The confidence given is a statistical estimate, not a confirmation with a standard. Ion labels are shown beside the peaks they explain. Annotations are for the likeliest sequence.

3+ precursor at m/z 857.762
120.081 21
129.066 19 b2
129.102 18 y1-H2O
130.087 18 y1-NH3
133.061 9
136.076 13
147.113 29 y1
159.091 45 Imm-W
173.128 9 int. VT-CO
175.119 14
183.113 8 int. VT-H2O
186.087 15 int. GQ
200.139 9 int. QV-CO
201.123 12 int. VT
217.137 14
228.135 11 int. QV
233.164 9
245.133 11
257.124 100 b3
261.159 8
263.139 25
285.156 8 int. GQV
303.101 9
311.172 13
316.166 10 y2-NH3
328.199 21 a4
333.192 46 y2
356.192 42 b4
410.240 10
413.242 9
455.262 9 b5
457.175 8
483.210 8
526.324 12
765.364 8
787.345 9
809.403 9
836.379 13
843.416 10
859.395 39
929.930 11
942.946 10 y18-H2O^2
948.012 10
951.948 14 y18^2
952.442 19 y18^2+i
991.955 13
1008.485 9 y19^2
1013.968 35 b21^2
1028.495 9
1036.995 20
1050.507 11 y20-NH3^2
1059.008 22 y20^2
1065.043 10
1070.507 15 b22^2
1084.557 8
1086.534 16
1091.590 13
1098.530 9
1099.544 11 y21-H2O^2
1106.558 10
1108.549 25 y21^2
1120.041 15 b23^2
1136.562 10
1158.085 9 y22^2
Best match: AGQVVTIWAAGAGATHSPPTDLVWK plus a calcium ion in place of two protons (+37.947 Da), site not determined, 40% or something else, 60%

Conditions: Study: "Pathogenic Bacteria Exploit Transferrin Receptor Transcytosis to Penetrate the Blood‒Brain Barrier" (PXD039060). Source species: Homo sapiens. Conditions of this sample: strain: HBMEC (human brain microvascular endothelial cells). Proteins were cut into peptides with trypsin. For these measurements the instrument was Q Exactive HF and fragmentation was done by HCD.